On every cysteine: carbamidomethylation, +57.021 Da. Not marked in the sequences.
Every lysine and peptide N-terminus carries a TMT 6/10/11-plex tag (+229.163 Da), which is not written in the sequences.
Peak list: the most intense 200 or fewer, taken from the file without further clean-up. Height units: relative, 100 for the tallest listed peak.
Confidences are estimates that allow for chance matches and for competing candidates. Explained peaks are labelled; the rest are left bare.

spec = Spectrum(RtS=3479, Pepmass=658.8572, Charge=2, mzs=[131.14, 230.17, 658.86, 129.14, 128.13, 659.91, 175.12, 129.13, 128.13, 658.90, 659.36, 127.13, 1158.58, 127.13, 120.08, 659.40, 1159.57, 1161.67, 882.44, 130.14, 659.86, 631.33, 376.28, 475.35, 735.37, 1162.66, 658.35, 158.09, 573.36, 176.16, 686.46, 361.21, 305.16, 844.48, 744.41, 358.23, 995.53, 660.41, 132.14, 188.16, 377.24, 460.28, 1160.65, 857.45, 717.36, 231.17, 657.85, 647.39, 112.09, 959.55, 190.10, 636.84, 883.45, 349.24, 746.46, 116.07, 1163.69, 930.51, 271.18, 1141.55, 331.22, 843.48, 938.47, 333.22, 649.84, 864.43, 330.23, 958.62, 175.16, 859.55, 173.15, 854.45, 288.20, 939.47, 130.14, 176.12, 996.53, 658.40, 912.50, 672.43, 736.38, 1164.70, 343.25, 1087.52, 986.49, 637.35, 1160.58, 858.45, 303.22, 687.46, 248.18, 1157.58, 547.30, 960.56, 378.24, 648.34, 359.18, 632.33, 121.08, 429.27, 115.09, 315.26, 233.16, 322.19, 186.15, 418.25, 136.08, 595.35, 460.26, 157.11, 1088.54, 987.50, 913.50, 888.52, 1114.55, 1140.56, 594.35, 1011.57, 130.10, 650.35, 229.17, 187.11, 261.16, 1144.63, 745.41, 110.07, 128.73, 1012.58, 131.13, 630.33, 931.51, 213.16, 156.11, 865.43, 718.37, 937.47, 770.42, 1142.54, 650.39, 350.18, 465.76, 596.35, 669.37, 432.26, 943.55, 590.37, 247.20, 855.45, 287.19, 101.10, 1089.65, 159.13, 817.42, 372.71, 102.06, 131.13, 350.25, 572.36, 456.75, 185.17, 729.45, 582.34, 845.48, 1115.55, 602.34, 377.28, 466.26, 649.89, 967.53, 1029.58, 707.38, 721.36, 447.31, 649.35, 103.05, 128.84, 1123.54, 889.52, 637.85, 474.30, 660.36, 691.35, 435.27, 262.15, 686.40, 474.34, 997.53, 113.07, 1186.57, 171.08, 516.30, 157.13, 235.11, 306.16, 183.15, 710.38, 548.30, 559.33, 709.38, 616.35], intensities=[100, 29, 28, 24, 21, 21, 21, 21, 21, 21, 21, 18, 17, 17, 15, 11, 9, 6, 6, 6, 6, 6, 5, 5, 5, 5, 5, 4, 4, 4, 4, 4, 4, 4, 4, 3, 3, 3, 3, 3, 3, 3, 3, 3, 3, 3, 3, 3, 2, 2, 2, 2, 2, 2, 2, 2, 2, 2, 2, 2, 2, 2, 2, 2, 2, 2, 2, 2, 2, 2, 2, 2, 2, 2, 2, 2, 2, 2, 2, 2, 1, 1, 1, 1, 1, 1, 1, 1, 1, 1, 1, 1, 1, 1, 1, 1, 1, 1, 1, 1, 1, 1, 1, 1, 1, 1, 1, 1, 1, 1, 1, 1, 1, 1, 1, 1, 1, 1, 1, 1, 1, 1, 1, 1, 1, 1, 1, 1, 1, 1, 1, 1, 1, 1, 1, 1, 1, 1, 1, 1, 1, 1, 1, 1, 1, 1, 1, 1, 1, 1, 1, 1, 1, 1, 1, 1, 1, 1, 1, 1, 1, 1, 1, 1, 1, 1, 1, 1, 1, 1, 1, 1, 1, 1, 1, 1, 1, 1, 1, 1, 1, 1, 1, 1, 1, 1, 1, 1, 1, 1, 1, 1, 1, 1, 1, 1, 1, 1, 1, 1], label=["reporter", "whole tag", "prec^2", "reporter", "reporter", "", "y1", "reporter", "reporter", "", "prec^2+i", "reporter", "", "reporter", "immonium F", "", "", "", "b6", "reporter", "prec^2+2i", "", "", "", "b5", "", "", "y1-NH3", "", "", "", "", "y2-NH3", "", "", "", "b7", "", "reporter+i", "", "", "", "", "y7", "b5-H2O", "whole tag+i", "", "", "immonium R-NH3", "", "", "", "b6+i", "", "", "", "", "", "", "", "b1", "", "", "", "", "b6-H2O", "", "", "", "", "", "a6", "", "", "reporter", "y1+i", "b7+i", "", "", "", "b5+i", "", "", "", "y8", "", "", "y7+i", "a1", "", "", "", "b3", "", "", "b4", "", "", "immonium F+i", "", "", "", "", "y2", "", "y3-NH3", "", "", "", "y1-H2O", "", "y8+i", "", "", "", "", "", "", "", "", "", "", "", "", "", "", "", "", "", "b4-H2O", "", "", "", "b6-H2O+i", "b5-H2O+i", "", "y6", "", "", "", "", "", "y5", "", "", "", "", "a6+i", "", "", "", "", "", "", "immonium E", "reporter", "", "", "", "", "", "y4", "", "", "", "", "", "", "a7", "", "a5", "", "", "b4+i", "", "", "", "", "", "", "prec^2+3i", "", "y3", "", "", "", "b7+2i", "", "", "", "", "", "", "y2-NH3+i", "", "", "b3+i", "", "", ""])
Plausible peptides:
  TESTSFLFR (confidence 0.99)
Theoretical neutral mass: 1315.6975 Da
Error: +1.8 ppm
Explained intensity: 61%
Cleavages seen: 8 of 8
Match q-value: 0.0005
Organism: Oreochromis niloticus
Peptide ends: one end was not made by the enzyme

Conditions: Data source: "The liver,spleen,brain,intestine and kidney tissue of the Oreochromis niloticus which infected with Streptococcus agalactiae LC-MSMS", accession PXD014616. The sample was obtained from Oreochromis niloticus niloticus. Cleaved with trypsin. MS2 spectra: HCD, acquired on Q Exactive.